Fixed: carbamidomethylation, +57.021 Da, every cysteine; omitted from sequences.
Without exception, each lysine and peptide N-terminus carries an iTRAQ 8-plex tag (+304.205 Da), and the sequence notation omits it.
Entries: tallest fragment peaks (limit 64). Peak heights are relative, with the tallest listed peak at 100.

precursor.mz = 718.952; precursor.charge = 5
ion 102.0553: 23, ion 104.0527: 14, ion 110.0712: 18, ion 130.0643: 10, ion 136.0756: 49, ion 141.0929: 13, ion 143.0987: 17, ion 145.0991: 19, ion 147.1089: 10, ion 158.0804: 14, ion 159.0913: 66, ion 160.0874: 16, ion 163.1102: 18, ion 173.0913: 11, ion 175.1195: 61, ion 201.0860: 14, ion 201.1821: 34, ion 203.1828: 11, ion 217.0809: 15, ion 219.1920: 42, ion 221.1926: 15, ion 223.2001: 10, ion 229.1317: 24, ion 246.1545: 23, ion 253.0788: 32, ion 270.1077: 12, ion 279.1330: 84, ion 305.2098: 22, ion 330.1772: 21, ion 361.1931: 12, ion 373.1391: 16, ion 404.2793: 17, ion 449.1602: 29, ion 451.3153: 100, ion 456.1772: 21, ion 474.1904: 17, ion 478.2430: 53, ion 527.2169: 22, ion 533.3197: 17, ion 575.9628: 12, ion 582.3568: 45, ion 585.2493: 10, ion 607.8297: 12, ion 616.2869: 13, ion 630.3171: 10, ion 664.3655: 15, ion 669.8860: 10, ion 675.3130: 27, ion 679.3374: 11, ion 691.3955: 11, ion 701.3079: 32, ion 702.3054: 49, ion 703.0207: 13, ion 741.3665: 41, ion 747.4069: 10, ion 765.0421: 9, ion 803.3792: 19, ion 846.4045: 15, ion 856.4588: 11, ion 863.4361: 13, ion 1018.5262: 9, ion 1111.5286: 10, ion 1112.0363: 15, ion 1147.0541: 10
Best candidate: RQDLEDSLQAHQYFADANEAESWMK
Chance of being right: 0.90
Modifications: only the fixed ones; Elemental formula: C142[13C]14H236N42[15N]2O51S; Bonds covered: 8 of 24; Precursor neutral mass: 3589.724 Da
Matched peaks:
y1: 451.3153
y2: 582.3568
b12^2+: 863.4361
b12^3+: 575.9628
b13^3+: 630.3171
b14^2+: 1018.5262
b14^3+: 679.3374
b15^3+: 703.0207
b16^2+: 1111.5286
b16^3+: 741.3665
b17^2+: 1147.0541
b17^3+: 765.0421
E immonium: 102.0553
M immonium: 104.0527
H immonium: 110.0712
Y immonium: 136.0756
W immonium: 159.0913
tag ion: 305.2098
b16^2+ isotope: 1112.0363

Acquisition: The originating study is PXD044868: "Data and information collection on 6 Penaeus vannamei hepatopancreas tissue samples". Sample species: Penaeus vannamei. Recorded for this sample: material: hepatopancreas; treatment: white spot syndrome virus infection; time: 12 h post infection. Proteolysis: trypsin. Instrument of acquisition: Q Exactive HF.